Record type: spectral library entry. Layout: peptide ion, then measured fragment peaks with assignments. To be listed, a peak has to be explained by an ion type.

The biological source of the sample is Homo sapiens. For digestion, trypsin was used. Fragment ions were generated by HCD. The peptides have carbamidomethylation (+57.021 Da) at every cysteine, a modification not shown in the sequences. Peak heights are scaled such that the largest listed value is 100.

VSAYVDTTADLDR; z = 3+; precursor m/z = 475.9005
131.081 (3)(internal SA-CO) 136.076 (61)(imm Y) 145.098 (4)(internal TA-CO) 158.093 (5)(y1-NH3+) 159.077 (4)(internal SA)
159.113 (17)(a2+) 169.097 (15)(b2-H2O+) 173.093 (4)(internal TA) 175.119 (46)(y1+) 187.108 (8)(b2+)
207.113 (21)(internal AY-CO) 235.108 (18)(internal AY) 235.145 (24)(internal YV-CO) 240.134 (30)(b3-H2O+) 258.145 (9)(b3+)
263.139 (5)(internal YV) 273.121 (3)(y2-NH3+) 290.146 (7)(y2+) 322.140 (25)(internal SAY) 393.214 (18)(a4+)
403.232 (68)(y3+) 421.208 (22)(b4+) 518.259 (88)(y4+) 589.294 (100)(y5+) 690.340 (40)(y6+)
791.386 (8)(y7+) 888.409 (26)(y8-H2O+) 906.417 (23)(y8+) 987.471 (8)(y9-H2O+) 1005.487 (5)(y9+)
Conf.: 0.99

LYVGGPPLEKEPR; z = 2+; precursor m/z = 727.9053
112.088 (7)(imm R-NH3) 127.087 (11)(internal GP-CO) 129.103 (38)(internal VG-CO) 136.076 (100)(imm Y) 155.082 (11)(internal GP)
157.097 (6)(internal VG) 175.120 (33)(y1+) 212.104 (34)(internal GGP) 249.160 (91)(a2+) 272.172 (94)(y2+)
277.155 (72)(b2+) 483.281 (43)(y8++) 529.310 (8)(y4+) 540.295 (41)(y10++) 589.833 (60)(y11++)
671.359 (10)(y12++) 868.484 (11)(y7+) 965.548 (48)(y8+) 1022.558 (21)(y9+) 1079.589 (64)(y10+)
1178.642 (34)(y11+)
Conf.: 0.99